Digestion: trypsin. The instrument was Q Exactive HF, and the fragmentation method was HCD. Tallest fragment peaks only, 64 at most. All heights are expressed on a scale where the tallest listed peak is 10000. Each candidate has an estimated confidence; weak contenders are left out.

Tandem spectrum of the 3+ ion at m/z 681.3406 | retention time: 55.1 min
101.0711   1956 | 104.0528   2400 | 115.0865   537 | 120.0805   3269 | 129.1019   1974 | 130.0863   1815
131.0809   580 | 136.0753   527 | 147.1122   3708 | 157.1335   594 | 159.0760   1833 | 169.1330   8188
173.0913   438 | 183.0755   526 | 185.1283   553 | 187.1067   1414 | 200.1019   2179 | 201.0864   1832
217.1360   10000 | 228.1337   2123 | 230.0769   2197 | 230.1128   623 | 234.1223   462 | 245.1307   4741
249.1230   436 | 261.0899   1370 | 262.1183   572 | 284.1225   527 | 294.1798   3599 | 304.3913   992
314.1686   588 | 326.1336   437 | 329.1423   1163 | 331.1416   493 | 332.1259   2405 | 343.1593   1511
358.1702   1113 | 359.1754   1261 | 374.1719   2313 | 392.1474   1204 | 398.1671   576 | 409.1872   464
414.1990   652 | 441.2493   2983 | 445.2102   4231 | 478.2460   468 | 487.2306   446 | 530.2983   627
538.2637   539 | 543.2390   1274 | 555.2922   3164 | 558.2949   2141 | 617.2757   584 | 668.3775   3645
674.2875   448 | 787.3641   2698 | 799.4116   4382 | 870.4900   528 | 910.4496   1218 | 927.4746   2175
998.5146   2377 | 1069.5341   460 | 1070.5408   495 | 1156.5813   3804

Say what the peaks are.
{"101.0711": "immonium Q", "104.0528": "immonium M", "120.0805": "immonium F", "129.1019": "y1-H2O", "130.0863": "y1-NH3", "131.0809": "int(SA-CO)", "147.1122": "y1", "157.1335": "int(AI-CO)", "159.0760": "int(SA)", "173.0913": "int(EA-CO)", "183.0755": "int(EA-H2O)", "185.1283": "int(AI)", "187.1067": "int(VS)", "200.1019": "int(AQ)", "201.0864": "int(EA)", "217.1360": "a2", "228.1337": "int(IN)", "230.0769": "int(ND)", "230.1128": "int(SAA)", "234.1223": "int(NF-CO)", "245.1307": "b2", "261.0899": "int(ME)", "262.1183": "int(NF)", "294.1798": "y2", "314.1686": "int(EAI)", "329.1423": "int(NDV)", "331.1416": "int(AQM)", "332.1259": "int(MEA)", "343.1593": "int(IND)", "358.1702": "int(SAAQ)", "359.1754": "int(MLN)", "374.1719": "b3", "409.1872": "int(NFF)", "414.1990": "int(AIND)", "441.2493": "y3", "445.2102": "b4", "487.2306": "int(QMLN)", "530.2983": "a5", "538.2637": "y4-NH3", "555.2922": "y4", "558.2949": "b5", "668.3775": "y5", "787.3641": "b7", "799.4116": "y6", "910.4496": "y7-NH3", "927.4746": "y7", "998.5146": "y8", "1069.5341": "y9", "1070.5408": "y9 iso1", "1156.5813": "y10"}

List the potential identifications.
IMEAINDVSAAQMLNFFK, probability 0.99

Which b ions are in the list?
b2, b3, b4, b5 and b7.

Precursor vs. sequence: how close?
The deviation from the calculated m/z of 681.3410 is -0.6 ppm.

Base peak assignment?
m/z: 217.1360 | Ion: a2 | Description: the first 2 residues (IM), charge 1+, minus CO